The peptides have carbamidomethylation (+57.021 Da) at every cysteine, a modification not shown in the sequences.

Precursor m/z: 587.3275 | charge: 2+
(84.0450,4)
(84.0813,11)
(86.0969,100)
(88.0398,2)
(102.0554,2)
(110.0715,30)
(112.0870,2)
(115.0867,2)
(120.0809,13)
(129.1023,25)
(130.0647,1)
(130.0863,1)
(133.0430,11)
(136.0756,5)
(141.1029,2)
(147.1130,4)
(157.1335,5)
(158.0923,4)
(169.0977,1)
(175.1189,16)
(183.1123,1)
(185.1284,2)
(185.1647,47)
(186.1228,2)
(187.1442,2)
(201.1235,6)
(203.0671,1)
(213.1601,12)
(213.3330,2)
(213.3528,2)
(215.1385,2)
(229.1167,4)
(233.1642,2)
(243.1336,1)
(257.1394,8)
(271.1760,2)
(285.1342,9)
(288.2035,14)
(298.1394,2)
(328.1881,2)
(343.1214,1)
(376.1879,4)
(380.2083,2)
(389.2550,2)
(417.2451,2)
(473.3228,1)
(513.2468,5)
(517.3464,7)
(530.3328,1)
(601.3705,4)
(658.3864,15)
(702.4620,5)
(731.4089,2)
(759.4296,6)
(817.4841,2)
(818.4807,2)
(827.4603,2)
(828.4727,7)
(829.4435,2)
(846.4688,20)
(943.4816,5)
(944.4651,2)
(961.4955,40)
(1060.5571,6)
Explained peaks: 175.1189: y1, 288.2035: y2, 417.2451: y3, 530.3328: y4, 601.3705: y5, 658.3864: y6, 759.4296: y7, 846.4688: y8, 961.4955: y9, 1060.5571: y10, 213.1601: b2, 328.1881: b3, 158.0923: y1-NH3, 271.1760: y2-NH3, 828.4727: y8-H2O, 829.4435: y8-NH3, 943.4816: y9-H2O, 944.4651: y9-NH3, 185.1647: a2, 157.1335: int(AL-CO), 185.1284: int(AL), 203.0671: int(DS), 215.1385: int(LE-CO), 243.1336: int(LE), 84.0450: imm(E-H2O), 86.0969: imm(L/I), 88.0398: imm(D), 102.0554: imm(E), 112.0870: imm(R-NH3)
Peptide candidates:
1. IVDSTGALELR: 99%
Elemental formula: C50H88N14O18
Monoisotopic mass: 1172.6401 Da
Mass error: +0.3 ppm
Matched intensity: 64%
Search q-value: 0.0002
Residues whose order the peaks leave open: none

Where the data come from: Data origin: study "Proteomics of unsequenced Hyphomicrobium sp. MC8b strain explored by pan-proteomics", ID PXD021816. Origin (species): Hyphomicrobium sp. MC8b. Sample details: strain: MC8b; material: cells; medium: mineral minimal medium; time: exponential phase; genome: PRJEB40967. The enzyme used for digestion was trypsin. Instrument of acquisition: Q Exactive HF.